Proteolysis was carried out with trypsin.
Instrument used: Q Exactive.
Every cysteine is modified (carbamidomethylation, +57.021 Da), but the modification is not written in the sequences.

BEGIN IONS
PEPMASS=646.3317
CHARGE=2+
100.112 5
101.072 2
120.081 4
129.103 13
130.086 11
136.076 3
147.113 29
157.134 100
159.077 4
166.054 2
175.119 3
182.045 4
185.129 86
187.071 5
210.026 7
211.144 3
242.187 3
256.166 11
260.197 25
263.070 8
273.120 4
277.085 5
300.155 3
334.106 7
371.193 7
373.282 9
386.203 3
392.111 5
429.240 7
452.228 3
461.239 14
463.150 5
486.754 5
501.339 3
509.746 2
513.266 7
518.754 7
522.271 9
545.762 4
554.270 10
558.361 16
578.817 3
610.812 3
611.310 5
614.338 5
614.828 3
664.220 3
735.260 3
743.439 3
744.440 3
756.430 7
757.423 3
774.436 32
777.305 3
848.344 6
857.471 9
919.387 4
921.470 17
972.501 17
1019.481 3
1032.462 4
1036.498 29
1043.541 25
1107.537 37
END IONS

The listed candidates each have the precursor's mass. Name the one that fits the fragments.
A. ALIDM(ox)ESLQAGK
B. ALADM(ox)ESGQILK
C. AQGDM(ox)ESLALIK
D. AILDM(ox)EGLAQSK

B (ALADM(ox)ESGQILK). Tally of matched b and y ions: 5 for A, 18 for B, 8 for C and 5 for D.

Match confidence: very high
Annotation:
y1 147.113
y2 260.197
y3 373.282
y4 501.339
y5 558.361
y7 774.436
y8 921.470
y8(2+) 461.239
y9 1036.498
y9(2+) 518.754
y10 1107.537
y10(2+) 554.270
y11(2+) 610.812
b2 185.129
b3 256.166
b4 371.193
b9 919.387
b10 1032.462
y1-H2O 129.103
y1-NH3 130.086
y2-H2O 242.187
y7-H2O 756.430
y8-CH4SO 857.471
y8-CH4SO(2+) 429.240
y9-CH4SO 972.501
y9-NH3 1019.481
y9-CH4SO(2+) 486.754
y9-H2O(2+) 509.746
y10-CH4SO 1043.541
y10-CH4SO(2+) 522.271
y10-NH3(2+) 545.762
y11-CH4SO(2+) 578.817
a2 157.134
internal-AD-CO 159.077
internal-AD 187.071
internal-DM(ox) 263.070
internal-SGQ 273.120
internal-M(ox)E 277.085
internal-LAD 300.155
internal-ADM(ox) 334.106
internal-SGQI 386.203
internal-DM(ox)E 392.111
internal-ADM(ox)E 463.150
imm. Q 101.072
y11(2+) M+1 611.310